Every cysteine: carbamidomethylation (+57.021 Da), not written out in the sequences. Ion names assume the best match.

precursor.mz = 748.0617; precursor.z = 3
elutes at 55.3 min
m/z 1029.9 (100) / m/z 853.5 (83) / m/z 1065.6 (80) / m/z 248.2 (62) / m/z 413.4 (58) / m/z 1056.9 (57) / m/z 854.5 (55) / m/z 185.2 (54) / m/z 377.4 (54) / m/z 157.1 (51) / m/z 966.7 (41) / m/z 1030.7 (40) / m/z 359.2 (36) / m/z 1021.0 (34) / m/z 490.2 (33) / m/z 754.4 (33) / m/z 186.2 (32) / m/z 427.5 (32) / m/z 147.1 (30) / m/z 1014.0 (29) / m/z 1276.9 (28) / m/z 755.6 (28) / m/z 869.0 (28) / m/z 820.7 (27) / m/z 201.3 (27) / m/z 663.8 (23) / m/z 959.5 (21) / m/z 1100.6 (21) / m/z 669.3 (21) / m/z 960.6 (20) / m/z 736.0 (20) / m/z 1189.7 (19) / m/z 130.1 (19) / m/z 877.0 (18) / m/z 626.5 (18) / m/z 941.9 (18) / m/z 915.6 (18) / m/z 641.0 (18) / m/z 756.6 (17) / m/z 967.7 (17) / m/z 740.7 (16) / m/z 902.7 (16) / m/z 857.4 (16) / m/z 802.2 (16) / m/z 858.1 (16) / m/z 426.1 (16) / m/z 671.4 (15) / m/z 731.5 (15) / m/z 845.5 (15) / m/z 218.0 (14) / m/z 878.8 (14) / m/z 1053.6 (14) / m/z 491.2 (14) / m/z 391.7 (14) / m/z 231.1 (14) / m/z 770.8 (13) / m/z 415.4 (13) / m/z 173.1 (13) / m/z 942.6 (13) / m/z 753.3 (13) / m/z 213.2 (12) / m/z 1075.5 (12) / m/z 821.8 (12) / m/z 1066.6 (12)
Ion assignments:
y_1+ 147.1
y_2+ 248.2
y_3+ 377.4
y_4+ 490.2
y_6+ 731.5
y_7+ 845.5
y_8+ 902.7
y_9+ 959.5
y_11+ 1189.7
y_20++ 1029.9
b_2+ 185.2
b_8+ 754.4
b_9+ 853.5
b_9++ 427.5
b_10+ 966.7
b_11+ 1053.6
b_17++ 820.7
b_18++ 877.0
y_1-NH3+ 130.1
y_9-NH3+ 942.6
y_14-H2O++ 736.0
a_2+ 157.1
y_4+ M+1 491.2
b_9+ M+1 854.5
b_10+ M+1 967.7
Proposed peptide: IAGAGRVEVISDDGGNQLLETK [firm, 99%]
Calculated mass: 2241.1601 Da
Matched intensity: 49%
Backbone bonds with an ion: 14 of 21
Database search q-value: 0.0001

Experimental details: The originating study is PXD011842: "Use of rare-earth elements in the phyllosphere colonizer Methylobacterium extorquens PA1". The sample is from Methylorubrum extorquens PA1. The sample: strain: PA1; material: bacterial cells. enzyme=trypsin. Instrument: Orbitrap Fusion (fragmentation by HCD). MS2 resolution: low (0.5 m/z tolerance).